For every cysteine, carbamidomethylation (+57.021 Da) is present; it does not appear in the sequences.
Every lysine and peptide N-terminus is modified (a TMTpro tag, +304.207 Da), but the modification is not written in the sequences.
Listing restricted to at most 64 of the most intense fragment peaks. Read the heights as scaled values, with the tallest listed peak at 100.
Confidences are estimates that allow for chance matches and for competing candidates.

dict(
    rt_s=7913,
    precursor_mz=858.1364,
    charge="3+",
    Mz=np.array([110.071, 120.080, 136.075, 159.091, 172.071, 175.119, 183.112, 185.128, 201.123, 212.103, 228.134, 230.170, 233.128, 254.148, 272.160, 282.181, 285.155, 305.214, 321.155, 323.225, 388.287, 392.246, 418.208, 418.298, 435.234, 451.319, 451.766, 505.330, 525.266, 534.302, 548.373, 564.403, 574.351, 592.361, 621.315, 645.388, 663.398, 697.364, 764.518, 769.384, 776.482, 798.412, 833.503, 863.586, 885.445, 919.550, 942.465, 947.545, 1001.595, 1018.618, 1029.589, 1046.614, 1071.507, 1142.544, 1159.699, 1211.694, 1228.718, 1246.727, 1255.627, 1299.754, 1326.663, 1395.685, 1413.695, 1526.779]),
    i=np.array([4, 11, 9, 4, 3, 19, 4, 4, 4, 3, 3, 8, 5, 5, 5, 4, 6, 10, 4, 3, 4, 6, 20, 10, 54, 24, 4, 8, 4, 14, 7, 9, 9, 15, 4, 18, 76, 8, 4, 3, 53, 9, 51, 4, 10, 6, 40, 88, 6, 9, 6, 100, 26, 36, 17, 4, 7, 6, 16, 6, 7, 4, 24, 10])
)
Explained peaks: [(175.119, "y1"), (435.234, "y3"), (534.302, "y4"), (697.364, "y5"), (798.412, "y6"), (885.445, "y7"), (942.465, "y8"), (1071.507, "y9"), (1142.544, "y10"), (1255.627, "y11"), (1326.663, "y12"), (1413.695, "y13"), (1526.779, "y14"), (392.246, "b1"), (505.330, "b2"), (592.361, "b3"), (663.398, "b4"), (776.482, "b5"), (833.503, "b6"), (947.545, "b7"), (1046.614, "b8"), (1159.699, "b9"), (1246.727, "b10"), (321.155, "y2-NH3"), (418.208, "y3-NH3"), (1395.685, "y13-H2O"), (574.351, "b3-H2O"), (645.388, "b4-H2O"), (1029.589, "b8-NH3"), (1228.718, "b10-H2O"), (1299.754, "b11-H2O"), (919.550, "a7"), (1018.618, "a8"), (172.071, "internal GN"), (183.112, "internal LS-H2O"), (185.128, "internal AL"), (201.123, "internal LS"), (254.148, "internal LSA-H2O"), (272.160, "internal LSA"), (285.155, "internal LGN"), (136.075, "Y immonium"), (305.214, "whole tag")]
Proposed peptide: SLSALGNVISALAEGSTYVPYR
Confidence: 0.99
Modifications: only the fixed ones
Chemical formula: C109[13C]7H187N27[15N]2O36
Calculated monoisotopic mass: 2571.3869 Da
Mass error: +0.2 ppm
Protein's organism: Mus musculus
Residues the ladder does not order: P20-Y21

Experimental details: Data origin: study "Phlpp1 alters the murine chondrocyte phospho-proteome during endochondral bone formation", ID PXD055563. The analysed material came from Mus musculus. The sample: material: chondrocytes; extract: total protein (unenriched); fraction: 01. Digest: trypsin. Acquisition was done on Orbitrap Fusion Lumos.